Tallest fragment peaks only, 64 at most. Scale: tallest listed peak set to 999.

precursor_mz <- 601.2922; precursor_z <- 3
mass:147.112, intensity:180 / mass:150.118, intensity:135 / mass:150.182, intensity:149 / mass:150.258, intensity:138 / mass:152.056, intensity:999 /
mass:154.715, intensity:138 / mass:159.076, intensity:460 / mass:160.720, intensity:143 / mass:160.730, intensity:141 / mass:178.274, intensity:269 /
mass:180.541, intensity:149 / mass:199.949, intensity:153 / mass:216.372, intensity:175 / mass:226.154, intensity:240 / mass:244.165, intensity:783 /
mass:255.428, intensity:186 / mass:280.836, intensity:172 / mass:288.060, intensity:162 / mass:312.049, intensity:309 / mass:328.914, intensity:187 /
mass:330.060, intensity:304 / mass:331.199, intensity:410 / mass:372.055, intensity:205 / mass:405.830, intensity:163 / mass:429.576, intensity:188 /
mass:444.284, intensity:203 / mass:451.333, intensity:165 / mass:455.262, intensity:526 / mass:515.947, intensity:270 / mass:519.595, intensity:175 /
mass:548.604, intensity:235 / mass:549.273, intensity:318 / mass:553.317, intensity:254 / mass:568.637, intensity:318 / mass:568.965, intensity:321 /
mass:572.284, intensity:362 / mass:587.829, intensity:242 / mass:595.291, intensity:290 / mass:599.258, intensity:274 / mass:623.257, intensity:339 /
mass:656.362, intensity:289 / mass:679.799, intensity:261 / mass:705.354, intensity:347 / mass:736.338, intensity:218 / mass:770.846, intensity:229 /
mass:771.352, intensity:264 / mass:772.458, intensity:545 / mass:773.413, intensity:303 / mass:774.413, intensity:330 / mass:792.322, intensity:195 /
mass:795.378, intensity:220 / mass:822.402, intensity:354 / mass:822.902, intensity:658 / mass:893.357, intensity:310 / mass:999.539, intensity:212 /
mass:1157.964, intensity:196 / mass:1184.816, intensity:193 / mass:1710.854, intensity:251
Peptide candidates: {"SASFHS[Phospho]PVHNTLLSPK": "99%"}
Modified residues: phosphorylation on S6; Elemental formula: C77H121N22O26P; Monoisotopic mass: 1800.8560 Da; Residues the ladder does not order: H5-S6, P7-V8, N10-T11
Ions assigned:
y1 147.112
y2 244.165
y3 331.199
y4 444.284
y7 772.458
y8++ 455.262
y10++ 553.317
y12++ 705.354
y13+++ 519.595
y14++ 822.402
y14+++ 548.604
y15+++ 572.284
b2 159.076
b8 893.357
b11++ 623.257
b12++ 679.799
b13++ 736.338
y2-H2O 226.154
y11-H3PO4++ 587.829
y12-H3PO4++ 656.362
y14-H3PO4++ 773.413
b6-H3PO4 599.258
b8-H3PO4 795.378
b14-H2O++ 770.846
b14-NH3++ 771.352
prec-H3PO4+++ 568.637
prec-H2O+++ 595.291
int PVHNT 549.273
prec-H3PO4+++ M+1 568.965
y14++ M+1 822.902

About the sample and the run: Species listed for the study: Saccharomyces cerevisiae and Homo sapiens. The study asks how TORC1 controls dormant ribosomes held by the preservation factor Stm1 under rapamycin or nitrogen starvation, and whether TORC1 phosphorylates Stm1 on re-feeding; the mammalian ortholog SERBP1 is also studied. The sample: extract: phosphopeptides (Fe(III)-IMAC enrichment). The instrument was Orbitrap Fusion Lumos.